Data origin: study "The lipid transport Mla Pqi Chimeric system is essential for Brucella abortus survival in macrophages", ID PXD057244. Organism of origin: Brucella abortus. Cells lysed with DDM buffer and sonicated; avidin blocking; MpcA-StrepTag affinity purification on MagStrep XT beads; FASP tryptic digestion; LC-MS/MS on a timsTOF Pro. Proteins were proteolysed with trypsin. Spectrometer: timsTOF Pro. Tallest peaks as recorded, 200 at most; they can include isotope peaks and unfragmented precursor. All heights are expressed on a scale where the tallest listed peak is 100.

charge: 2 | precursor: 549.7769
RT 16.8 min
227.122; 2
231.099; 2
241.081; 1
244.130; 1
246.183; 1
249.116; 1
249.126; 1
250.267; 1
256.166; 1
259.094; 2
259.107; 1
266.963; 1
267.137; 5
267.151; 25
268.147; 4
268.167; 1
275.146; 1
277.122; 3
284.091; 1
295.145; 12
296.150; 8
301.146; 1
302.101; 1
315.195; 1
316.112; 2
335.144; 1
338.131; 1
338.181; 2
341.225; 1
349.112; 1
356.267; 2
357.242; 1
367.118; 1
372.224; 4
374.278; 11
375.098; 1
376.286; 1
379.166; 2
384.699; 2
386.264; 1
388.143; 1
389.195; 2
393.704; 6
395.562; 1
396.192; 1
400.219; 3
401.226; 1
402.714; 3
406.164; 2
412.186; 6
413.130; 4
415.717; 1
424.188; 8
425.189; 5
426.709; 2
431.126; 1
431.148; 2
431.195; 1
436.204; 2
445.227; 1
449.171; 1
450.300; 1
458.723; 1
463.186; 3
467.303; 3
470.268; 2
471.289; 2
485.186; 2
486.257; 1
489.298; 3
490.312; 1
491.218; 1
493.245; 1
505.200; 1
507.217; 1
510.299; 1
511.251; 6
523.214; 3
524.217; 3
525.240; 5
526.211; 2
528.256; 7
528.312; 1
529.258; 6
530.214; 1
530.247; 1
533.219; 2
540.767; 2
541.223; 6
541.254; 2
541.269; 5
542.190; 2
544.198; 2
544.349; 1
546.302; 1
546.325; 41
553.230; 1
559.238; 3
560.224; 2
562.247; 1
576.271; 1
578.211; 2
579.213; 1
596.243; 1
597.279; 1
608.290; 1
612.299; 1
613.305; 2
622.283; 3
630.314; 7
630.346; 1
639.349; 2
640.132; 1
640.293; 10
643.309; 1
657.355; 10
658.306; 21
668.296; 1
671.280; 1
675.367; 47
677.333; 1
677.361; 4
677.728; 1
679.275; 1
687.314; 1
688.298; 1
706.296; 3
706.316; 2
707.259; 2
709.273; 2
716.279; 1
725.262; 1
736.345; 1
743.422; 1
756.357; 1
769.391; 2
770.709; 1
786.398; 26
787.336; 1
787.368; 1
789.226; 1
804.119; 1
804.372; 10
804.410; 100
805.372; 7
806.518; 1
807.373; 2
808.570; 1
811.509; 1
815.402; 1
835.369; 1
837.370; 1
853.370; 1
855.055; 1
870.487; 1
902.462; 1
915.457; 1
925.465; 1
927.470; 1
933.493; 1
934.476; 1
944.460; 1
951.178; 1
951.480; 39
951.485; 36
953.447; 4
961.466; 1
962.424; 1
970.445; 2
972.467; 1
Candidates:
- FFEEGDKVK, very high
Theoretical neutral mass: 1097.5393 Da
Mass error: -0.1 ppm
Bond coverage: 7 of 8
Protein: Translation initiation factor IF-3 (infC, P0A3L0)
Protein positions: 119-127
Explained peaks:
  231.099 EE-CO internal
  241.081 EE-H2O internal
  244.130 DK internal
  246.183 y2
  259.094 EE internal
  267.151 a2
  295.145 b2
  302.101 EGD internal
  316.112 EEG internal
  356.267 y3-H2O
  374.278 y3
  393.704 y7-H2O^2
  396.192 a3
  400.219 GDKV internal
  401.226 GDKV internal M+1
  402.714 y7^2
  406.164 FEE internal
  424.188 b3
  463.186 FEEG internal
  471.289 y4-H2O
  489.298 y4
  528.312 y5-H2O
  540.767 precursor-H2O^2
  541.269 precursor-NH3^2
  546.325 y5
  553.230 b4
  657.355 y6-H2O
  675.367 y6
  707.259 b6-H2O
  786.398 y7-H2O
  804.410 y7
  835.369 b7-H2O
  853.370 b7
  951.480 y8